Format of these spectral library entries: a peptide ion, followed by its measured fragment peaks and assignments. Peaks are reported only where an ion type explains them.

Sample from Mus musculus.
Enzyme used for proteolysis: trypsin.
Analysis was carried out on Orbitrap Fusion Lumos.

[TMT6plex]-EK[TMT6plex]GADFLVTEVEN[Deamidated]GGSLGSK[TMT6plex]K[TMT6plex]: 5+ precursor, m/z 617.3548
102.05	5	Imm-E
120.08	4	Imm-F
183.11	6	int. VT-H2O
201.12	5	int. VT
203.10	3	int. TE-CO
213.09	2	int. TE-H2O
229.12	3	int. EV
230.17	14	intact tag
231.10	6	int. TE
367.27	2	y2 2+
376.28	8	y1
410.79	4	y3 2+
439.30	29	y4 2+
480.28	50	b5 2+
495.84	12	y5 2+
539.36	6	y6 2+
553.82	68	b6 2+
567.87	14	y7 2+
596.38	39	y8 2+
610.36	100	b7 2+
644.88	4	y9-H2O 2+
645.38	5	y9-NH3 2+
653.89	61	y9 2+
659.89	44	b8 2+
701.41	36	b9-H2O 2+
709.41	15	y10-H2O 2+
710.41	19	b9 2+
718.41	49	y10 2+
758.94	2	y11-H2O 2+
765.93	13	b10-H2O 2+
767.95	9	y11 2+
774.94	23	b10 2+
823.46	3	y12-H2O 2+
832.47	2	y12 2+
877.59	4	y4
882.99	3	y13 2+
959.56	3	b5
1106.62	3	b6
1219.71	2	b7
Confidence: 99%

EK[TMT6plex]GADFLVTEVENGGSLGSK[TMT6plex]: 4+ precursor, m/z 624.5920
102.05	7	a1
120.08	13	Imm-F
230.17	29	intact tag
376.28	40	y1
463.31	31	y2
495.78	7	b7 2+
502.32	9	y3-H2O
520.33	100	y3
527.30	5	b3-NH3
586.83	6	b9-H2O 2+
595.84	5	b9 2+
633.41	13	y4
651.35	8	b10-H2O 2+
660.36	12	b10 2+
660.86	13	b10 2+ isotope
709.89	8	b11 2+
720.45	6	y5
730.39	10	b5
877.46	5	b6
990.55	7	b7
1089.61	12	b8
Confidence: 99%